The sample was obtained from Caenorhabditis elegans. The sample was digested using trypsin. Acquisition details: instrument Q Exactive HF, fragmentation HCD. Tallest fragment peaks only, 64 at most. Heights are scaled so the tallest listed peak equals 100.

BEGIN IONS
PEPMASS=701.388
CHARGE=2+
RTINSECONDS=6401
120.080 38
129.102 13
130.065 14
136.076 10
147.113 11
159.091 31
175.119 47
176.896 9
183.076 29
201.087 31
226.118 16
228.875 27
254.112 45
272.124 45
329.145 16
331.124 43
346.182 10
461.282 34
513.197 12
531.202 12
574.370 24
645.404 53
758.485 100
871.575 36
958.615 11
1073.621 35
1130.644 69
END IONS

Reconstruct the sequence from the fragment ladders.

The precursor is at m/z 701.388, its charge is 2+, and its neutral mass is 1400.761 Da.

y series, C-terminal end first, starting from the mass of water plus a proton (19.018):
y1 175.119: +156.101 = R
y(n) 461.282: +286.163 = an unresolved gap
y(n) 574.370: +113.088 = L/I
y(n) 645.404: +71.034 = A
y(n) 758.485: +113.081 = L/I
y(n) 871.575: +113.090 = L/I
y(n) 958.615: +87.040 = S
y(n) 1130.644: +172.029 = a gap, perhaps D + G
From the last y ion to the whole peptide (MH+): 271.12 = a gap, perhaps D + R

Reading from the N-terminal end, the b series starts at a proton (1.007):
b2 201.087: +200.080 = a gap, perhaps A + E
b3 272.124: +71.037 = A
b4 329.145: +57.021 = G
b6 531.202: +202.057 = a gap, perhaps D + S

Given the precursor mass, the b ion at 329.145 and the y ion at 958.615 break bonds that are 115.02 apart: D

The steps fix {200.080}AGDSLLAL{286.163}R, where a mass stands for residues that they leave open. L = Leu or Ile.

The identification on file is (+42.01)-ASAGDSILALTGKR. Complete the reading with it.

200.080: (+42.01)-AS, 200.080 by calculation
286.163: TGK, 286.164 by calculation
Peptide mass: 1400.762 Da (calculated).

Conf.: firm
Matched peaks: 175.12 [y1], 183.08 [b2-H2O], 201.09 [b2], 254.11 [b3-H2O], 272.12 [b3], 329.15 [b4], 331.12 [internal-SAGD], 461.28 [y4], 513.20 [b6-H2O], 531.20 [b6], 574.37 [y5], 645.40 [y6], 758.49 [y7], 871.58 [y8], 958.62 [y9], 1073.62 [y10], 1130.64 [y11]